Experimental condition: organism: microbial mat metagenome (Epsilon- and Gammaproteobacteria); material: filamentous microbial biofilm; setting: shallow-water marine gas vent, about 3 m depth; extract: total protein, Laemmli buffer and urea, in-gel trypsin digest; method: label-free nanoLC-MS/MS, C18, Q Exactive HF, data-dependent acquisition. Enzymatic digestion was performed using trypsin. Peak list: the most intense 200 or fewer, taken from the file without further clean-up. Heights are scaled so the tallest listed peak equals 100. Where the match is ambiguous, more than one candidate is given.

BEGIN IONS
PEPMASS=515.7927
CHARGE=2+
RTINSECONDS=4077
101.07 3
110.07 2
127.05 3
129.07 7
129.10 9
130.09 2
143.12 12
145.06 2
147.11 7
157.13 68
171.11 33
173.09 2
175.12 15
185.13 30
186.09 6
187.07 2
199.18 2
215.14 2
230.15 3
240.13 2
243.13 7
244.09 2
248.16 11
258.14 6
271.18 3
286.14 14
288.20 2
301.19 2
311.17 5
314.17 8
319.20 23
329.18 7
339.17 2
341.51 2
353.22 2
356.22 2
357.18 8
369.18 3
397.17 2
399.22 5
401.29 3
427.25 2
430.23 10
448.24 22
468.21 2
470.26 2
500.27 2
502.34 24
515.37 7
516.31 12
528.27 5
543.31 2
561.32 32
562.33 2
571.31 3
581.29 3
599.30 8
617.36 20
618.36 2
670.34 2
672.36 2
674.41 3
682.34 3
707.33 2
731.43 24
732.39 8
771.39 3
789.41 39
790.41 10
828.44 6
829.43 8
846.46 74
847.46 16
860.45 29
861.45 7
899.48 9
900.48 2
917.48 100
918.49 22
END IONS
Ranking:
#1 IAN(+0.98)GIIEATK (prob. 50%)
#2 IAN(+0.98)GILEATK (prob. 50%)
I/L variants: identical fragment masses.
Observed mass: 1029.571 Da
Marked peaks (first sequence): 129.10 = y1-H2O | 130.09 = y1-NH3 | 143.12 = int(GI-CO) | 147.11 = y1 | 157.13 = a2 | 171.11 = int(GI) | 173.09 = int(AT) | 185.13 = b2 | 187.07 = int(AN(+0.98)) | 215.14 = int(IE-CO) | 230.15 = y2-H2O | 243.13 = int(IE) | 244.09 = int(AN(+0.98)G) | 248.16 = y2 | 286.14 = int(N(+0.98)GI) | 301.19 = y3-H2O | 314.17 = int(IEA) | 319.20 = y3 | 329.18 = a4 | 339.17 = b4-H2O | 356.22 = int(IIE) | 357.18 = b4 | 399.22 = int(N(+0.98)GII) | 427.25 = int(IIEA) | 430.23 = y4-H2O | 448.24 = y4 | 470.26 = b5 | 543.31 = y5-H2O | 561.32 = y5 | 562.33 = y5 M+1 | 674.41 = y6 | 731.43 = y7 | 828.44 = y8-H2O | 829.43 = y8-NH3 | 846.46 = y8 | 847.46 = y8 M+1 | 899.48 = y9-H2O | 900.48 = y9-H2O M+1